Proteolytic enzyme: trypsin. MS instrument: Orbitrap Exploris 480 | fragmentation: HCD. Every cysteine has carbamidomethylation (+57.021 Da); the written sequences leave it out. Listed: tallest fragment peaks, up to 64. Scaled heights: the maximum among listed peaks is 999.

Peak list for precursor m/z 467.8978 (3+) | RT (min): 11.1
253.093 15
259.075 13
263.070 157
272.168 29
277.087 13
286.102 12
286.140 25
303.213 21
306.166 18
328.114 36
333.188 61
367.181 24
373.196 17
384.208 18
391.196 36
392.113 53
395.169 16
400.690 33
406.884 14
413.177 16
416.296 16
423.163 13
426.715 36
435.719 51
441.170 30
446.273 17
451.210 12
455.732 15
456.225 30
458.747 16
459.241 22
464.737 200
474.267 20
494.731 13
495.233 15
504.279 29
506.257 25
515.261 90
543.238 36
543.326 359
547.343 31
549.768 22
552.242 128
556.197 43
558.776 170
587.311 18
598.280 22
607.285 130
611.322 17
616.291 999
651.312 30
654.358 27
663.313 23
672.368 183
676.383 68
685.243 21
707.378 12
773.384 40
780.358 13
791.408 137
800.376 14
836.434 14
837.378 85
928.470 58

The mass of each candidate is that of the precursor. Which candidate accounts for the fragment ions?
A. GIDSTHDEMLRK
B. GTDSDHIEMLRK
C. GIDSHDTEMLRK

Result: A, GIDSTHDEMLRK. Ion matches (b and y): 11 for A, 4 for B and 8 for C.

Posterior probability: 99%
Peak assignments: internal HD (253.093), b3 (286.140), y2 (303.213), y3 (416.296), internal DSTH (441.170), y7-H2O²⁺ (455.732), y7-NH3²⁺ (456.225), y7²⁺ (464.737), y8-H2O²⁺ (506.257), y8²⁺ (515.261), y4 (547.343), y9-H2O²⁺ (549.768), y9²⁺ (558.776), y10-H2O²⁺ (607.285), y10²⁺ (616.291), y5 (676.383), y6 (791.408), y7 (928.470)